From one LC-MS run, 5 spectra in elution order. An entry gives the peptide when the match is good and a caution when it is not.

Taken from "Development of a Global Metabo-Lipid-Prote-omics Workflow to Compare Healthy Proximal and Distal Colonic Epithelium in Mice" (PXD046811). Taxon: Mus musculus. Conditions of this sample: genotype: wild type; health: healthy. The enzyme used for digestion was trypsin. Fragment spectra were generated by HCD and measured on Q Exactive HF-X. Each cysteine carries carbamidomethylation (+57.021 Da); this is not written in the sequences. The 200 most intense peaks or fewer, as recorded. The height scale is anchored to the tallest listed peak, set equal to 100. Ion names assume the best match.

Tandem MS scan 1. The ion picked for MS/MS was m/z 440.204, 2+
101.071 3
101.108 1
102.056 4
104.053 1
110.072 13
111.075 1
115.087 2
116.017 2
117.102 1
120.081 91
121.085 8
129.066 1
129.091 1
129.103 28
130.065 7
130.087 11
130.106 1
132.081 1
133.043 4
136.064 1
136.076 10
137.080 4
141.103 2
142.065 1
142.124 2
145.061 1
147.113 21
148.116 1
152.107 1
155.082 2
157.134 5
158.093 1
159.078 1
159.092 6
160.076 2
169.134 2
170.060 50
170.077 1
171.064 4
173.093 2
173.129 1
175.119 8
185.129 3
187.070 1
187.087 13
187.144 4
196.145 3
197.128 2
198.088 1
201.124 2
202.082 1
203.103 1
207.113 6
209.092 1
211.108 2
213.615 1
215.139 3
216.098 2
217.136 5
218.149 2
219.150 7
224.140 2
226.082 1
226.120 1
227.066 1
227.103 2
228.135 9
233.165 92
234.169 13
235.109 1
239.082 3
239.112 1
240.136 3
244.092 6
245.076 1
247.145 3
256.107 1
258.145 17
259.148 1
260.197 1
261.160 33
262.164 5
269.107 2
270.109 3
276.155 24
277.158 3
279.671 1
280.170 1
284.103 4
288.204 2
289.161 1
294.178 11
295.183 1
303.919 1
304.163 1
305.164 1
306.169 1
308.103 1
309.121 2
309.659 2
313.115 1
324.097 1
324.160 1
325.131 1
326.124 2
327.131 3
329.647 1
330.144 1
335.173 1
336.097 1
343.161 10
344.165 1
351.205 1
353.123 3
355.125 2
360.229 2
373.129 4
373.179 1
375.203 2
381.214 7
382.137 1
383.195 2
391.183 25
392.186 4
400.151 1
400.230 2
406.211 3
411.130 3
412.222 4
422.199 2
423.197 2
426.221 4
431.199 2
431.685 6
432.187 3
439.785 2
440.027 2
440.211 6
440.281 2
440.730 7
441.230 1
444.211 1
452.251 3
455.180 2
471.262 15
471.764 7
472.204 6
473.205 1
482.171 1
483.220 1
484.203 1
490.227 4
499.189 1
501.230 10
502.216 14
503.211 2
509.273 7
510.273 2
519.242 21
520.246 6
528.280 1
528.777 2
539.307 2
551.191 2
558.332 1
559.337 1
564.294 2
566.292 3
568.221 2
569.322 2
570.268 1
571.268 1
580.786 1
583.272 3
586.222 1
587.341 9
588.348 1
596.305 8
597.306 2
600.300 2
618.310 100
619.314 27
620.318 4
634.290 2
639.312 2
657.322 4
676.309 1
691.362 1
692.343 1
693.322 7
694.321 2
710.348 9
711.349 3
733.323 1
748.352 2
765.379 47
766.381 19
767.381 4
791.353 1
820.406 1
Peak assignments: 147.113 y1, 294.178 y2, 381.214 y3, 452.251 y4, 509.273 y5, 596.305 y6, 693.322 y7, 284.103 b2, 499.189 b5, 586.222 b6, 129.103 y1-H2O, 130.087 y1-NH3, 353.123 b3-H2O, 411.130 b4-NH3, 482.171 b5-NH3, 568.221 b6-H2O, 256.107 a2, 431.199 p-H2O 2+, 198.088 internal SGA-H2O, 216.098 internal SGA, 313.115 internal N[Ammonia-loss]SGA, 101.108 immonium K, 120.081 immonium F, 159.092 immonium W, 121.085 immonium F isotope, 130.106 y1-H2O isotope, 148.116 y1 isotope, 295.183 y2 isotope, 510.273 y5 isotope, 597.306 y6 isotope, 694.321 y7 isotope
Leading candidate: WN[Ammonia-loss]SGASFK
Conf.: 75%
Other candidates: something unlisted [25%]
Observed mass: 878.393 Da

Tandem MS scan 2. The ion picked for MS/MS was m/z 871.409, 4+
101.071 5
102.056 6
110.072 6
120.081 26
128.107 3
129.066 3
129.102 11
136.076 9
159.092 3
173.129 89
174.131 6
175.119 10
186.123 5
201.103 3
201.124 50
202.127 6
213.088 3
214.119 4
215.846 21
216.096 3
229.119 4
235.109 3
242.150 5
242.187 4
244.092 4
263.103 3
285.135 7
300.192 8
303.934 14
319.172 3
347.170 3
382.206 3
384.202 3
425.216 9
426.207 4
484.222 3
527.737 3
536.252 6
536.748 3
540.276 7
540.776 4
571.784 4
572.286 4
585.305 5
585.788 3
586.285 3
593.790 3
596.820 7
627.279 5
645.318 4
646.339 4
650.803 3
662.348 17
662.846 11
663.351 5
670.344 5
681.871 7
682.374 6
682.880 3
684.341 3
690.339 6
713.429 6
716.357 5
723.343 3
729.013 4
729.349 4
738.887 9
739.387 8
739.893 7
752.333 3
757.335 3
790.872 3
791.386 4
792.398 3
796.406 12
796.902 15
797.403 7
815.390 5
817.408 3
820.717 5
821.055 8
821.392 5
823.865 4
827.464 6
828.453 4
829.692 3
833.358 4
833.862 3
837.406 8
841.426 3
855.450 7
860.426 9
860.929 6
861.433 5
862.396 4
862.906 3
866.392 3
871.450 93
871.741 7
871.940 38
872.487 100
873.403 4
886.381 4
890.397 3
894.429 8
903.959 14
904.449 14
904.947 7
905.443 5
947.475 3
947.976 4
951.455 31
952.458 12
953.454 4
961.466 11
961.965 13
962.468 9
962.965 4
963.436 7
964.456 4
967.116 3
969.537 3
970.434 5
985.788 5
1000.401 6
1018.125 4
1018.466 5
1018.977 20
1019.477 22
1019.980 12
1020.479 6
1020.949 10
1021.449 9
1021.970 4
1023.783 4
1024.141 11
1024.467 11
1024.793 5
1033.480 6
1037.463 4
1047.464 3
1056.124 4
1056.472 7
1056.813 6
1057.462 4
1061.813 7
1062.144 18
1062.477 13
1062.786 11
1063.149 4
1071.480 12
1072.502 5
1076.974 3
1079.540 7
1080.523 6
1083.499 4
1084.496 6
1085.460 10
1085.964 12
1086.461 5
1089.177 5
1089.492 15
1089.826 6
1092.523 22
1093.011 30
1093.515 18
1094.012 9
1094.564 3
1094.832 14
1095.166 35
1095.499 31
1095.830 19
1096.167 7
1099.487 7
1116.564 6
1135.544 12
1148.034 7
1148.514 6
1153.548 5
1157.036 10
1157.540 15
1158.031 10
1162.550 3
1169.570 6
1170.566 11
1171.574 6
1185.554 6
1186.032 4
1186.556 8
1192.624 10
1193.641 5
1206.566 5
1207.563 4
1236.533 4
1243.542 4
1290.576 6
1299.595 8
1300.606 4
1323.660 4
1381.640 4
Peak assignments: 175.119 y1, 425.216 y3, 627.279 y5, 837.406 y7, 894.429 y8, 951.455 y9, 1079.540 y10, 540.276 y10 2+, 1192.624 y11, 596.820 y11 2+, 681.871 y13 2+, 738.887 y14 2+, 796.406 y15 2+, 860.426 y16 2+, 903.959 y17 2+, 961.466 y18 2+, 1018.977 y19 2+, 1092.523 y20 2+, 1157.036 y21 2+, 1206.566 y22 2+, 1023.783 y28 3+, 1061.813 y29 3+, 1094.832 y30 3+, 201.124 b2, 300.192 b3, 723.343 b7, 1071.480 b10, 536.252 b10 2+, 1170.566 b11, 585.788 b11 2+, 1299.595 b12, 1083.499 y20-H2O 2+, 1148.034 y21-H2O 2+, 1148.514 y21-NH3 2+, 527.737 b10-NH3 2+, 1153.548 b11-NH3, 173.129 a2, 186.123 internal KG, 214.119 internal VN, 216.096 internal SQ, 229.119 internal VE, 235.109 internal SF, 242.187 internal LK, 244.092 internal QD, 263.103 internal FD, 101.071 immonium Q, 102.056 immonium E, 110.072 immonium H, 120.081 immonium F, 136.076 immonium Y, 174.131 a2 isotope, 202.127 b2 isotope, 540.776 y10 2+ isotope, 586.285 b11 2+ isotope, 682.374 y13 2+ isotope, 682.880 y13 2+ 2nd isotope, 739.387 y14 2+ isotope, 739.893 y14 2+ 2nd isotope, 796.902 y15 2+ isotope, 797.403 y15 2+ 2nd isotope, 860.929 y16 2+ isotope, 861.433 y16 2+ 2nd isotope, 952.458 y9 isotope, 953.454 y9 2nd isotope, 961.965 y18 2+ isotope, 962.468 y18 2+ 2nd isotope, 962.965 y18 2+ 3rd isotope, 1019.477 y19 2+ isotope, 1019.980 y19 2+ 2nd isotope, 1020.479 y19 2+ 3rd isotope, 1062.144 y29 3+ isotope, 1062.477 y29 3+ 2nd isotope, 1095.166 y30 3+ isotope, 1095.499 y30 3+ 2nd isotope, 1095.830 y30 3+ 3rd isotope, 1157.540 y21 2+ isotope, 1171.574 b11 isotope, 1300.606 b12 isotope
Leading candidate: SIVNN[Deamidated]GHSFNVEFDDSQDNAVLKGGPLSDSYR
Conf.: 60%
Other candidates: SIVNNGHSFN[Deamidated]VEFDDSQDNAVLKGGPLSDSYR [25%]; SIVN[Deamidated]NGHSFNVEFDDSQDNAVLKGGPLSDSYR [10%]
Observed mass: 3481.607 Da

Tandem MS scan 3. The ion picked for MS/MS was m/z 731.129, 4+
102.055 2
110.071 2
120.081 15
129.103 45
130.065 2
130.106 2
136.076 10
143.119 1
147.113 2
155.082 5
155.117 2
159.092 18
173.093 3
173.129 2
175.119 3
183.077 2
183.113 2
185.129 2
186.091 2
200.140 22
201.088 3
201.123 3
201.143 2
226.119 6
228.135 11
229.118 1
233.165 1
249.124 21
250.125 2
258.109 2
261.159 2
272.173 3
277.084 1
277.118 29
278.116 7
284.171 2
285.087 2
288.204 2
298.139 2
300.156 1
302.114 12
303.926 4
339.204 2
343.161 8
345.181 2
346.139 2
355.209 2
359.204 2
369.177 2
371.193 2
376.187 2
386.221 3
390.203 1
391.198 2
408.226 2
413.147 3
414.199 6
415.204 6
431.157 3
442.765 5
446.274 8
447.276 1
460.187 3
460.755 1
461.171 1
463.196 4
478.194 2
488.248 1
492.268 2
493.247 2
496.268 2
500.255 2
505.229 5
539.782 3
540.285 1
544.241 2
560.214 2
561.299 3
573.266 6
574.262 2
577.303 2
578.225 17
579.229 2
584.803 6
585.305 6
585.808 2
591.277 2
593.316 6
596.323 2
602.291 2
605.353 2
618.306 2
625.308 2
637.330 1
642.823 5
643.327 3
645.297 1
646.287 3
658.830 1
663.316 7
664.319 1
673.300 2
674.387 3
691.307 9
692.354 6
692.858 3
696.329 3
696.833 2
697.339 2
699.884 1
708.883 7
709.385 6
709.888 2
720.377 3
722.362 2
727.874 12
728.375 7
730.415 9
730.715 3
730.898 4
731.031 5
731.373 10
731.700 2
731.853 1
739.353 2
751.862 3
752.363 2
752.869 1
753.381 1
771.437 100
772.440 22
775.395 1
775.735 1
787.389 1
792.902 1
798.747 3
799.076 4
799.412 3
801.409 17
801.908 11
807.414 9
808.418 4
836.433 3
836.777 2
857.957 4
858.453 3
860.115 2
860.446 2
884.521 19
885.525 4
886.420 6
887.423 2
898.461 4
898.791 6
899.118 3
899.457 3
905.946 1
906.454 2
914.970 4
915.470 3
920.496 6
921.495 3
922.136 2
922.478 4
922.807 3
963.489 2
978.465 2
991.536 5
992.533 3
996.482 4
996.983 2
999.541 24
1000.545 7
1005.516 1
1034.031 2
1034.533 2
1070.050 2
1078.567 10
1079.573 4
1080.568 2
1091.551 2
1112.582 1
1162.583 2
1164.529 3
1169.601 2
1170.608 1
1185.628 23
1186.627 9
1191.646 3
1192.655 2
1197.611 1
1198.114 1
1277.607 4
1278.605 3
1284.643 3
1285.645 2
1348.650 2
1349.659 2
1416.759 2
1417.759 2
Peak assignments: 175.119 y1, 272.173 y2, 720.377 b7, 807.414 b8, 920.496 b9, 991.536 b10, 1078.567 b11, 1191.646 b12, 355.209 y3-H2O, 460.755 y8-H2O 2+, 1091.551 y21-H2O 2+, 1284.643 y25-H2O 2+, 102.055 immonium E, 110.071 immonium H, 120.081 immonium F, 808.418 b8 isotope, 921.495 b9 isotope, 992.533 b10 isotope, 1079.573 b11 isotope, 1080.568 b11 2nd isotope, 1192.655 b12 isotope
Leading candidate: VFSVSSLSLASLN[Deamidated]TGDSESVHSGKRTPR picked at isotope +2
Conf.: 30%
Other candidates: VFSVSSLSLASLNTGDSESVHSGKRTPR picked at isotope +3 [10%]; something unlisted [60%]
Observed mass: 2920.487 Da (M+2 peak)

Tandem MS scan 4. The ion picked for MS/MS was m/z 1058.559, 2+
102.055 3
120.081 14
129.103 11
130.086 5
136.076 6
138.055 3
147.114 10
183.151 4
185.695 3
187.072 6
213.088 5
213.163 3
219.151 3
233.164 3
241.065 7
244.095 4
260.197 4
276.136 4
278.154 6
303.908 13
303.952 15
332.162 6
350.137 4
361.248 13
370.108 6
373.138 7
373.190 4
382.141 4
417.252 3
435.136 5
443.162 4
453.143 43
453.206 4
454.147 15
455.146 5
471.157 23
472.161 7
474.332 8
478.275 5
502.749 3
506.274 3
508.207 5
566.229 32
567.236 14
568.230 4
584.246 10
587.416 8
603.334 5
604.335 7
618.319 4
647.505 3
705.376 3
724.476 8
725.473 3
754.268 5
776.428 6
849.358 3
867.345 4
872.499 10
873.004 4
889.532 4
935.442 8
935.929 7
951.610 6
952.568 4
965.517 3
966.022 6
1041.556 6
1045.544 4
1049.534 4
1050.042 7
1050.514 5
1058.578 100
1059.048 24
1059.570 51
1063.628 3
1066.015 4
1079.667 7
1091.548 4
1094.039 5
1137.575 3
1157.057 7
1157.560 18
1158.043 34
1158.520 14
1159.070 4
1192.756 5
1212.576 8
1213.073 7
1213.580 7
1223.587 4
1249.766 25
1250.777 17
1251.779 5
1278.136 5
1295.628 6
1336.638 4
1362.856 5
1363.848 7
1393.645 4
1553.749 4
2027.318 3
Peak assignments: 147.114 y1, 260.197 y2, 361.248 y3, 474.332 y4, 587.416 y5, 724.476 y6, 951.610 y8, 1079.667 y9, 1192.756 y10, 1249.766 y11, 1362.856 y12, 872.499 y14 2+, 965.517 y16 2+, 187.072 b2, 244.095 b3, 373.138 b4, 754.268 b6, 867.345 b7, 129.103 y1-H2O, 130.086 y1-NH3, 849.358 b7-H2O, 1050.042 p-NH3 2+, 350.137 internal GEY, 102.055 immonium E, 136.076 immonium Y, 725.473 y6 isotope, 873.004 y14 2+ isotope, 966.022 y16 2+ isotope, 1250.777 y11 isotope, 1251.779 y11 2nd isotope, 1363.848 y12 isotope
Leading candidate: ADGEYW[Dioxidation]LGLQNLHLLTLK
Conf.: 90%
Other candidates: n/a
PTMs: dioxidation on W6
Explained intensity: 24%
Observed mass: 2115.103 Da

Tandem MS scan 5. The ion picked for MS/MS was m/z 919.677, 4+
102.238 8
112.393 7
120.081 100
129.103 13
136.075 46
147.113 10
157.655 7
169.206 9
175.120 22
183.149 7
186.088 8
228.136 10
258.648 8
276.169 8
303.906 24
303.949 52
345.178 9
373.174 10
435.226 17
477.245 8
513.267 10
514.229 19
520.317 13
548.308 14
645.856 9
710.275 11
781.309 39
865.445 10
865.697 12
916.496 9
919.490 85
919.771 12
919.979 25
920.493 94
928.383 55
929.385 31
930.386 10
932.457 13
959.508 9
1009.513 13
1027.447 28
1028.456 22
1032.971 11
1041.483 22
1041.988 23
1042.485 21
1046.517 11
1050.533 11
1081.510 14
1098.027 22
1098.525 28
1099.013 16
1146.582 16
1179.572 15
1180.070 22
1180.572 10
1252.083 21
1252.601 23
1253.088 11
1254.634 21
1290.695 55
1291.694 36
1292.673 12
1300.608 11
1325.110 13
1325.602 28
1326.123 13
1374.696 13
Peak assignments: 175.120 y1, 916.496 y7, 1146.582 y9, 1374.696 y11, 932.457 y15 2+, 1041.483 y16 2+, 1098.027 y17 2+, 1179.572 y18 2+, 1325.110 y21 2+, 710.275 b7, 781.309 b8, 928.383 b9, 1027.447 b10, 514.229 b10 2+, 1032.971 y16-NH3 2+, 228.136 internal NL, 120.081 immonium F, 136.075 immonium Y, 929.385 b9 isotope, 930.386 b9 2nd isotope, 1028.456 b10 isotope, 1041.988 y16 2+ isotope, 1042.485 y16 2+ 2nd isotope, 1098.525 y17 2+ isotope, 1180.070 y18 2+ isotope, 1180.572 y18 2+ 2nd isotope, 1325.602 y21 2+ isotope
Leading candidate: ADHGDDVAFVFGSYLW[Dioxidation]DM[Oxidation]NLDLTEEEELLKR
Conf.: 40%
Other candidates: something unlisted [60%]
Observed mass: 3674.679 Da